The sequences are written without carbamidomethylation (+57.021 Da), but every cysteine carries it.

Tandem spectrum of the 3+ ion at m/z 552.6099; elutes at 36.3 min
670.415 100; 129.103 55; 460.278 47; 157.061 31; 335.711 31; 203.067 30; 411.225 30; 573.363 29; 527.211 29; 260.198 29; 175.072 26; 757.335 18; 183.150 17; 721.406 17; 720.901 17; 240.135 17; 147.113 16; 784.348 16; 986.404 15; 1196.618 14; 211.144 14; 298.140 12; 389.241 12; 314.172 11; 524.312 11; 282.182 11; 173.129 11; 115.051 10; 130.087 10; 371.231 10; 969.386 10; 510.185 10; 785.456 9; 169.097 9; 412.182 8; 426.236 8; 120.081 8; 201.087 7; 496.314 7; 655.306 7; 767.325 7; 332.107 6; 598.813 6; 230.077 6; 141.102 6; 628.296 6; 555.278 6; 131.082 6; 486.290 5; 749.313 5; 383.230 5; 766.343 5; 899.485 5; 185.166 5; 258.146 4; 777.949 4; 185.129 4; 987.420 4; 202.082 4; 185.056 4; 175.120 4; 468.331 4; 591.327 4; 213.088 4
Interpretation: SDEKPAENDPLAELK - 0.99
Formula: C70H114N18O28 | Theoretical neutral mass: 1654.8050 Da | Precursor error: +1.7 ppm | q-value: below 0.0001 | Protein: GrpE protein homolog (FUG_LOCUS431663, A0A2H3FDN8) | Order not shown by the fragments: S1-D2, P5-A6, N8-D9
Peak annotations: 129.103 is y1-H2O | 130.087 is y1-NH3 | 141.102 is internal PA-CO | 147.113 is y1 | 169.097 is internal PA | 175.072 is a2 | 183.150 is internal PL-CO | 185.056 is b2-H2O | 185.129 is internal LA | 201.087 is internal AE | 202.082 is internal ND-CO | 203.067 is b2 | 211.144 is internal PL | 213.088 is internal DP | 230.077 is internal ND | 240.135 is internal EK-H2O | 258.146 is internal EK | 260.198 is y2 | 282.182 is internal PLA | 298.140 is internal PAE | 314.172 is internal LAE | 332.107 is b3 | 335.711 is y6++ | 371.231 is y3-H2O | 389.241 is y3 | 411.225 is internal PLAE | 412.182 is internal PAEN | 426.236 is internal EKPA | 460.278 is y4 | 524.312 is internal PLAEL | 527.211 is internal PAEND | 573.363 is y5 | 598.813 is y11++ | 628.296 is b6 | 670.415 is y6 | 757.335 is b7 | 899.485 is y8 | 969.386 is b9-NH3 | 986.404 is b9 | 1196.618 is y11

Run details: Sample organism: Fusarium graminearum. Sample conditions: extract: stress granule-enriched fraction. enzyme=trypsin. The spectra were recorded on Q Exactive.